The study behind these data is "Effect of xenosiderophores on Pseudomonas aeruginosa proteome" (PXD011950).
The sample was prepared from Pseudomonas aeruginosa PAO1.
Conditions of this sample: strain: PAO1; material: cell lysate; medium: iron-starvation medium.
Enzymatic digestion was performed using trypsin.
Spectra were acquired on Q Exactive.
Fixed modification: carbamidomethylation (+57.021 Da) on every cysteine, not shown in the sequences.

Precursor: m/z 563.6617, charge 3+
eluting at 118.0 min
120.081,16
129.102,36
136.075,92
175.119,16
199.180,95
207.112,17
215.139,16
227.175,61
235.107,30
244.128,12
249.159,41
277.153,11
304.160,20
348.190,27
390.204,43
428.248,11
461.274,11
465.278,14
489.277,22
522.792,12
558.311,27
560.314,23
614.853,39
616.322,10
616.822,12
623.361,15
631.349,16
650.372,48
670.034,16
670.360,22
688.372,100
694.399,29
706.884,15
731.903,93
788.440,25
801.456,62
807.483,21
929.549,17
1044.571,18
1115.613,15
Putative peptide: ILYALADKLGAAVGASR
Confidence: 99%
PTMs: none | Calculated monoisotopic mass: 1687.9621 Da | Precursor mass error: +0.7 ppm | From protein: Electron transfer flavoprotein subunit alpha (etfA, Q9HZP7) | Protein positions: 212-228 | Species: Pseudomonas aeruginosa | Residues whose order the peaks leave open: V13-S16
What each peak is:
immonium Y	136.075
y1+	175.119
a2+	199.180
int(YA-CO)	207.112
b2+	227.175
int(YA)	235.107
int(DK)	244.128
int(LY-CO)	249.159
int(LY)	277.153
int(LYA)	348.190
int(LADK)	428.248
b4+	461.274
y10++	465.278
y5+	489.277
y11++	522.792
y12++	558.311
y6+	560.314
y13++	614.853
y7+	631.349
y14++	650.372
y8-H2O+	670.360
y8+	688.372
y15++	731.903
y16++	788.440
y9+	801.456
y10+	929.549
y11+	1044.571
y12+	1115.613